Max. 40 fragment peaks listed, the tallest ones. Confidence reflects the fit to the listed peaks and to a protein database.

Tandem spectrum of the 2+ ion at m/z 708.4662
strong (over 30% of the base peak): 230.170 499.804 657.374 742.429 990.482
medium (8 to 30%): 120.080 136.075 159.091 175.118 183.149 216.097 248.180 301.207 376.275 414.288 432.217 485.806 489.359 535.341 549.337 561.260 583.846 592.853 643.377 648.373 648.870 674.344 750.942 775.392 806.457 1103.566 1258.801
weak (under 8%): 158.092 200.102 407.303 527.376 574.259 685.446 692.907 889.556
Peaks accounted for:
m/z 376.275: y(1)
m/z 489.359: y(2)
m/z 889.556: y(6)
m/z 301.207: b(1)
m/z 414.288: b(2)
m/z 527.376: b(3)
m/z 685.446: b(5)
m/z 230.170: cleaved tag
Candidate peptides:
1) [TMT6plex]-ALLSALELK[TMT6plex] | highly likely
Monoisotopic mass: 1414.9165 Da | Bonds covered: 6 of 8 | Protein's organism: Homo sapiens | Measured neutral mass: 1414.918 Da | Order not fixed by the main ion series: S4-A5, L6-E7

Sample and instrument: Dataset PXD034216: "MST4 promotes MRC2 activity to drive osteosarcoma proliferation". Sample origin: Homo sapiens. Conditions of this sample: strain: SaOS-2; material: osteosarcoma cells; tmt mix: MST4 overexpression and empty vector control, three replicates each. Protease for the digest: trypsin. Mass spectrometer Orbitrap Fusion, fragmentation HCD.